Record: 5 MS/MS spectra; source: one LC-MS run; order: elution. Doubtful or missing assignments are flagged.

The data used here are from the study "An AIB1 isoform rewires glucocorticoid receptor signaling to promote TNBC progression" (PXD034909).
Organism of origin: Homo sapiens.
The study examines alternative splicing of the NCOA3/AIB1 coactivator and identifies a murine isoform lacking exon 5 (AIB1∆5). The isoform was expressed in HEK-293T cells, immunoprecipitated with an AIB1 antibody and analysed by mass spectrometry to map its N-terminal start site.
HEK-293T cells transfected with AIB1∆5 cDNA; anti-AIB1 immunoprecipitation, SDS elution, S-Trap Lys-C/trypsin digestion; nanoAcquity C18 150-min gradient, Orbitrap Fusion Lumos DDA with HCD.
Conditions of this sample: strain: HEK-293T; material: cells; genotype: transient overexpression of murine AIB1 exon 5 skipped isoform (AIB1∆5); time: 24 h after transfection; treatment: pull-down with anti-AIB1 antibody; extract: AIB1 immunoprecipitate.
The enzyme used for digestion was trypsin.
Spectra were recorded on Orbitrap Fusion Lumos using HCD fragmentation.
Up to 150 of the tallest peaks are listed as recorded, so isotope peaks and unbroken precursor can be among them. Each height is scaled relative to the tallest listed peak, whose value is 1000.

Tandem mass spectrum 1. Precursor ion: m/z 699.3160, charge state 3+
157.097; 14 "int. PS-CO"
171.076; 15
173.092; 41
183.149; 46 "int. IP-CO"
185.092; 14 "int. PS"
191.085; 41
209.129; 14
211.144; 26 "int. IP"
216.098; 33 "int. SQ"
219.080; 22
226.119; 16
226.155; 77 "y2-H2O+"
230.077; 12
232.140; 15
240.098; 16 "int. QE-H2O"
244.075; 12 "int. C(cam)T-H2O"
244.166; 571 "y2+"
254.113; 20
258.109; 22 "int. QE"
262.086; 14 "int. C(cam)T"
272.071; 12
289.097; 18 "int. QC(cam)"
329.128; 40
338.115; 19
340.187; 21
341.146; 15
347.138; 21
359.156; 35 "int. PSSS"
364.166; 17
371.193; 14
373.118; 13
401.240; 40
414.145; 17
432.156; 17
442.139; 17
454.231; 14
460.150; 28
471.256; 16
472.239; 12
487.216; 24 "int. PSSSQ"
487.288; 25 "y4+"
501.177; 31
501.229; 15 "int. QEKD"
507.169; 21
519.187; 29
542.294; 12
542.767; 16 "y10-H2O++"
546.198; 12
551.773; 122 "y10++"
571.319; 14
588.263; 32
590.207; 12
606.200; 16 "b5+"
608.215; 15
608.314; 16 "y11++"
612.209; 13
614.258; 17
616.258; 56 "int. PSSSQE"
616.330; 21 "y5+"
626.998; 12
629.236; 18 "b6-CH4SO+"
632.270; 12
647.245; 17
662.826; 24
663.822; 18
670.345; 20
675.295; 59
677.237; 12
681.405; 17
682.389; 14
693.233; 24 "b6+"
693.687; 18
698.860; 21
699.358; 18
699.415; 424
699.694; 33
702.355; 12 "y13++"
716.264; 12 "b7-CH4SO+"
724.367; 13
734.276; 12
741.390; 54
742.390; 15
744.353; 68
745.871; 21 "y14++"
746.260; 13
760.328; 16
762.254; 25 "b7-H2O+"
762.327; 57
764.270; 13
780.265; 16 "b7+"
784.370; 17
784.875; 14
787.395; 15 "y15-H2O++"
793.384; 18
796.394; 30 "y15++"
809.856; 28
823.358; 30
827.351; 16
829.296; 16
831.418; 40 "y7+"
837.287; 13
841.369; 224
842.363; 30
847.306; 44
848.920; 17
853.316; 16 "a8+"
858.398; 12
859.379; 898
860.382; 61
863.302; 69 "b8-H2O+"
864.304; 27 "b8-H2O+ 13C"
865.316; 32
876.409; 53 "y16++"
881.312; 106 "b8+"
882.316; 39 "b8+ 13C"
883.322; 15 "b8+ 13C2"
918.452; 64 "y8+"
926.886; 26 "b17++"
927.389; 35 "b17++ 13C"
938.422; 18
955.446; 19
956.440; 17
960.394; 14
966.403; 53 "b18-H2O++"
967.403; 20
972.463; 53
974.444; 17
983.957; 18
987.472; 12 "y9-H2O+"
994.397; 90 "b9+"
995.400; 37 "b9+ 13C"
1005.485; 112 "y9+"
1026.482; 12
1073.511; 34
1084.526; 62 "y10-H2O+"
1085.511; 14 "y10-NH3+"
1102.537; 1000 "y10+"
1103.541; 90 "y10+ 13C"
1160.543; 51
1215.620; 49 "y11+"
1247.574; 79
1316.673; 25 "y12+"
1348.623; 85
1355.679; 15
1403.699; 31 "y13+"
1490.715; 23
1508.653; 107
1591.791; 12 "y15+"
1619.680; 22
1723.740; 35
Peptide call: M(ox)S(-h2o)QC(cam)TSSTIPSSSQEKDPK
Assignment confidence: 85%
Matched intensity: 48%

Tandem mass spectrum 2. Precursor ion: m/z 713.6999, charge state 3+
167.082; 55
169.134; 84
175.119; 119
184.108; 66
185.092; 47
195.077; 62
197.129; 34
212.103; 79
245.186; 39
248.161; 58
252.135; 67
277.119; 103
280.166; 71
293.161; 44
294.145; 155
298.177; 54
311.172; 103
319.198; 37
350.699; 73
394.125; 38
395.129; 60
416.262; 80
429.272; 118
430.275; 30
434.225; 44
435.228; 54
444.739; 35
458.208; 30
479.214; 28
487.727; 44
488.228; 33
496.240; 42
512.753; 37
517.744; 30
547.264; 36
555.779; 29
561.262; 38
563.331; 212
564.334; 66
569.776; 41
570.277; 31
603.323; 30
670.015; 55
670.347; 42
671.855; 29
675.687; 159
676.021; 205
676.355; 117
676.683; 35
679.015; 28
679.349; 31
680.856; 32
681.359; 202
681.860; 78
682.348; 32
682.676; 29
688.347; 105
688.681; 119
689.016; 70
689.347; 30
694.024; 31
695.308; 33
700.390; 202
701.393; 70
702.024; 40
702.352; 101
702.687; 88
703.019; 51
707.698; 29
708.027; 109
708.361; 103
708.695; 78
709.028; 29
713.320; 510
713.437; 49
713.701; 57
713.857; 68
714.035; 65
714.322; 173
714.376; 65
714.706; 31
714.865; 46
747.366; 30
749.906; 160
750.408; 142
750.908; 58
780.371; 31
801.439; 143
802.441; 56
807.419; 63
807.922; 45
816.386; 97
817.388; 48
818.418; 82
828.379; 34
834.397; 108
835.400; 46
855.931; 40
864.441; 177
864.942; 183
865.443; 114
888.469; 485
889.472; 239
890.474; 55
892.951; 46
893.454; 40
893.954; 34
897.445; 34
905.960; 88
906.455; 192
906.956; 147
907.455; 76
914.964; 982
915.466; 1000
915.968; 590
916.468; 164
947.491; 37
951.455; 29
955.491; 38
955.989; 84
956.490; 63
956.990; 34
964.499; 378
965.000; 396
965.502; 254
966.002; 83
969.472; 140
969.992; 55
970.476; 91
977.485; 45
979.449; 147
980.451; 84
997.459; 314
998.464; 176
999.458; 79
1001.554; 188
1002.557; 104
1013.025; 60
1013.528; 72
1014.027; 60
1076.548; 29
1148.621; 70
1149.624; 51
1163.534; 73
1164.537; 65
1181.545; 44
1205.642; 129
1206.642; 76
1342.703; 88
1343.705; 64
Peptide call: unassigned

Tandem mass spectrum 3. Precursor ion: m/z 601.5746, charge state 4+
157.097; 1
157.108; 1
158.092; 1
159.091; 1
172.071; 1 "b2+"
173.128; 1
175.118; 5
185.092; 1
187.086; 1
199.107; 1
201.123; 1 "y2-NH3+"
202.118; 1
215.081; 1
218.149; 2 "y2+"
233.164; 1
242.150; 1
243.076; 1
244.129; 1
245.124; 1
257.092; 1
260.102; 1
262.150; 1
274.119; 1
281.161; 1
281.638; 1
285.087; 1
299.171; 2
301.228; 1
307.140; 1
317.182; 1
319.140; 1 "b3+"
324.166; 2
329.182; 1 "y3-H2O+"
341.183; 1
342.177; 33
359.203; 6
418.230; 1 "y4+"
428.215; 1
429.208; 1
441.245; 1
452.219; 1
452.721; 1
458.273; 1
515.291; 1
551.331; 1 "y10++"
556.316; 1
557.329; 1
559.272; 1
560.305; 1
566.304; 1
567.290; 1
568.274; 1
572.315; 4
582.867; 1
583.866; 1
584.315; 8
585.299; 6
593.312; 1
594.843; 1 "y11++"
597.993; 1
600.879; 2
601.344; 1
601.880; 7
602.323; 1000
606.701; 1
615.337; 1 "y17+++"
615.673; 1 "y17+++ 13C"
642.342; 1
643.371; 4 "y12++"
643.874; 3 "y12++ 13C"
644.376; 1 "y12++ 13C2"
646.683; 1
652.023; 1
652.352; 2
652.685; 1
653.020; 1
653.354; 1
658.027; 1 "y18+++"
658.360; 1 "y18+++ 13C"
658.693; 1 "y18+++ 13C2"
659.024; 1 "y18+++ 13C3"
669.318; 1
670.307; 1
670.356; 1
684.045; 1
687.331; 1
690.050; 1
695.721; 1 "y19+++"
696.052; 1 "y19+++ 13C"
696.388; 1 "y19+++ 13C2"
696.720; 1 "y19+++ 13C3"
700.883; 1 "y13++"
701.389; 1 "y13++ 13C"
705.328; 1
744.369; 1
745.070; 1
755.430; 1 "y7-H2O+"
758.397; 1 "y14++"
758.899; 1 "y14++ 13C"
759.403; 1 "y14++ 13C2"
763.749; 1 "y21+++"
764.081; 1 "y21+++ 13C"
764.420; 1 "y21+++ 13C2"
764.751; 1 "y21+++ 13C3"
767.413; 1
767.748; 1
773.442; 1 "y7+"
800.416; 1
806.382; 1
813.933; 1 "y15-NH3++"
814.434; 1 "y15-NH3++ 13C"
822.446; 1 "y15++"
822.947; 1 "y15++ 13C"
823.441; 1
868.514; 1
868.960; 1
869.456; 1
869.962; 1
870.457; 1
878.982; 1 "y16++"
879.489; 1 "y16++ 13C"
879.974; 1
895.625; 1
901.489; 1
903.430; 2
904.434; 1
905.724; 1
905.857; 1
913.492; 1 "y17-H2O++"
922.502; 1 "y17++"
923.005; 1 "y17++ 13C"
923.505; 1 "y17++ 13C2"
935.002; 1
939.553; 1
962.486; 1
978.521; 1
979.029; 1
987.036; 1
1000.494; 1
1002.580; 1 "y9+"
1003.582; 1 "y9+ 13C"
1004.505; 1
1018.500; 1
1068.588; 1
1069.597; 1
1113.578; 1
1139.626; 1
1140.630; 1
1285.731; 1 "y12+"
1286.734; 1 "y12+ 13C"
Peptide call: NGFIQSLKDDPSVSK(me)EILAEAK
Assignment confidence: 90%
Matched intensity: 3%

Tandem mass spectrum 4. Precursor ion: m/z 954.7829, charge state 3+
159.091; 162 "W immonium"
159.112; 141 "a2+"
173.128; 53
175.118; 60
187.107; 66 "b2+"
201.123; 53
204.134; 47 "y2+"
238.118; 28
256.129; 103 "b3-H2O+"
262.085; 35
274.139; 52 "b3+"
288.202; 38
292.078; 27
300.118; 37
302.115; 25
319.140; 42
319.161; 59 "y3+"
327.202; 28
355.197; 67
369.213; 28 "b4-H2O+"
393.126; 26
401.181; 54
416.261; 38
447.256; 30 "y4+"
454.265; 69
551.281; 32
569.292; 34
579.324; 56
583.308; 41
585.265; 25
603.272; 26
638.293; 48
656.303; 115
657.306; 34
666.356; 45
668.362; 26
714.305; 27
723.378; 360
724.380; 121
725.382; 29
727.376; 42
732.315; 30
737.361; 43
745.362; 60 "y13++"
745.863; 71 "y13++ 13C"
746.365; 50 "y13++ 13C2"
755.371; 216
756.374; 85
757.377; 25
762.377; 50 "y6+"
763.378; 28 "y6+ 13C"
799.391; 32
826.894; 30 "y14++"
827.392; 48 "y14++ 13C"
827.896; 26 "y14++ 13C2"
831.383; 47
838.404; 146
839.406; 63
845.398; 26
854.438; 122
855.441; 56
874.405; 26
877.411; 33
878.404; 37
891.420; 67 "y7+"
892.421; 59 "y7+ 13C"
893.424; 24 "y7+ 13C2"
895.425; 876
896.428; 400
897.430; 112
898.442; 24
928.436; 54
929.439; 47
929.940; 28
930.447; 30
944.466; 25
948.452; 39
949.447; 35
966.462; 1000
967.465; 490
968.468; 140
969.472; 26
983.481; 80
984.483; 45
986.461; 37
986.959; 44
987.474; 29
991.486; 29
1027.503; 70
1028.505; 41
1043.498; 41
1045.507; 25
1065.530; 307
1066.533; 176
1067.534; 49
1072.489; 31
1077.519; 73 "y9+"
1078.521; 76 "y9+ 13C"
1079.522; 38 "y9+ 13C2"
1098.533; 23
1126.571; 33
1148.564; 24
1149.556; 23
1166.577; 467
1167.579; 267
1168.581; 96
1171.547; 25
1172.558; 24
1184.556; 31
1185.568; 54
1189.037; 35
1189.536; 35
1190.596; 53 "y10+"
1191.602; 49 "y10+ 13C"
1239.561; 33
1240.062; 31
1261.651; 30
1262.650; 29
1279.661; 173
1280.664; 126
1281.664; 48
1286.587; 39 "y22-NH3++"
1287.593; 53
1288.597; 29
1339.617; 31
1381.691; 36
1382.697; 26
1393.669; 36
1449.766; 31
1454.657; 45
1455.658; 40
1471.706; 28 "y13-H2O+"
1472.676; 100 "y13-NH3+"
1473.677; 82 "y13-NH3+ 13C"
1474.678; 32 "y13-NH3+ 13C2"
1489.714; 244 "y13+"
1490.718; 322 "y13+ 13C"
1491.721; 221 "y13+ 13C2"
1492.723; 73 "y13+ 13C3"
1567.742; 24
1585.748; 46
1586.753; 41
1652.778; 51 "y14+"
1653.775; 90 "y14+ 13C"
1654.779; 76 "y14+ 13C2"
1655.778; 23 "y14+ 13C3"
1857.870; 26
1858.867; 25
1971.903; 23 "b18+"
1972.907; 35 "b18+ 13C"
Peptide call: SVSLTC(cam)MINGFYPSDISVEWEKN(deam)GK
Assignment confidence: 90%
Matched intensity: 24%

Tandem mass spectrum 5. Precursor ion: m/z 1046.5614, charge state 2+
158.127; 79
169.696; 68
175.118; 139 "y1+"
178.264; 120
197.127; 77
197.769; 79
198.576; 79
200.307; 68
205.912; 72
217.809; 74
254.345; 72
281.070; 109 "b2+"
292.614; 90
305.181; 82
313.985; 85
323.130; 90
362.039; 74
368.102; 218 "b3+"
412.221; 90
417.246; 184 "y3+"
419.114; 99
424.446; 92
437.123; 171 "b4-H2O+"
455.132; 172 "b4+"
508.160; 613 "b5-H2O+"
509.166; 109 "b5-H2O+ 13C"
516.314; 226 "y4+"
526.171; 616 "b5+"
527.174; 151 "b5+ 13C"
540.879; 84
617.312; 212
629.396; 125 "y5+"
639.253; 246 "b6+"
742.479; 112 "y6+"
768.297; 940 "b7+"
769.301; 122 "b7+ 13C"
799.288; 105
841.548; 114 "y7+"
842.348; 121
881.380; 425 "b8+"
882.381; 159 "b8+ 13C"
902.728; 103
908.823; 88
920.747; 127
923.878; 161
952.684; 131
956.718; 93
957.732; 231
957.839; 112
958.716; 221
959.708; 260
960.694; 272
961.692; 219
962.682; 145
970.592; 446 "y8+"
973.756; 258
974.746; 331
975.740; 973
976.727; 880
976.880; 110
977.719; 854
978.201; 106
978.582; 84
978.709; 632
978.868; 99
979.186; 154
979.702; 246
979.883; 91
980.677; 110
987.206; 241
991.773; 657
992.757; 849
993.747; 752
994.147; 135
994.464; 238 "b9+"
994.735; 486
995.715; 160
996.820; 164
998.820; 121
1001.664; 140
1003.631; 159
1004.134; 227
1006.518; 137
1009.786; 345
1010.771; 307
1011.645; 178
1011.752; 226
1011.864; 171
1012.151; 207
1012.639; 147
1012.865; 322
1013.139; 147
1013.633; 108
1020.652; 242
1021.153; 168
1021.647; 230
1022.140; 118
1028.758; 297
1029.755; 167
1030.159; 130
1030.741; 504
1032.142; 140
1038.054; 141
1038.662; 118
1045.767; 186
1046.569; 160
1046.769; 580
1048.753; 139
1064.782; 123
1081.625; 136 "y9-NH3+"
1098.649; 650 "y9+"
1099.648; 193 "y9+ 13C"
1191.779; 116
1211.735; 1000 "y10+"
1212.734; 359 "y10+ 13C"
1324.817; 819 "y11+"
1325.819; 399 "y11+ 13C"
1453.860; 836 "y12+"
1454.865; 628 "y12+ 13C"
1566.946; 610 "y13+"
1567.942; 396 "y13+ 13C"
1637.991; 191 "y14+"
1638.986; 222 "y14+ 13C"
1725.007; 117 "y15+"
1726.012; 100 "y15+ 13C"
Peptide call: C(pyrocam)HSSALELLQEVIIVLER
Assignment confidence: 75%